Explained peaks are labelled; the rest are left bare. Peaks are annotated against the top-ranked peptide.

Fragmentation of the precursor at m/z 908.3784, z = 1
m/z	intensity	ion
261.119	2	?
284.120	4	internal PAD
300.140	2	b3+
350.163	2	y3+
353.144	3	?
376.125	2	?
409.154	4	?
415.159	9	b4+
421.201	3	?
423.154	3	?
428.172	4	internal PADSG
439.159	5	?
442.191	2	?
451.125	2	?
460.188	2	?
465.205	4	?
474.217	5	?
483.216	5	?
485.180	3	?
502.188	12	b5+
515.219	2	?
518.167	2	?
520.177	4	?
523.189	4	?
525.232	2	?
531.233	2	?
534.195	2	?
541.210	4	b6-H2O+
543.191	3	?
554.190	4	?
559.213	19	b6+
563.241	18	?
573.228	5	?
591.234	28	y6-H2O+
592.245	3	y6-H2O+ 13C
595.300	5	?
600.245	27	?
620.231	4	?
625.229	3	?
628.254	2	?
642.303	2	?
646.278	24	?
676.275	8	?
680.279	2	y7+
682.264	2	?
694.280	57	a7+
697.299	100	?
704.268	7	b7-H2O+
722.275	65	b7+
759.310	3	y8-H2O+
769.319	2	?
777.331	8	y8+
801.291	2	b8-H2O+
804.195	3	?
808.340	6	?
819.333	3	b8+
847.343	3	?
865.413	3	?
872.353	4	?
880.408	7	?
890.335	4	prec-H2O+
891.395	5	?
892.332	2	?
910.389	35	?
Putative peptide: MPADSGYPA
Certainty: secure
PTMs: none
Elemental formula: C39H57N9O14S
Monoisotopic mass: 907.3746 Da
Mass error: -3.8 ppm
Intensity explained: 41%
Cleavages seen: 8 of 8
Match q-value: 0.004
From protein: V-type proton ATPase catalytic subunit A (ATP6V1A, P38606)
Stretches of unproven order: none

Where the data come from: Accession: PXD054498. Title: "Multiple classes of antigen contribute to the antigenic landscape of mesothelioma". The origin of the sample is Homo sapiens. Digestion enzyme: none used. The data come from Bruker Daltonics timsTOF series.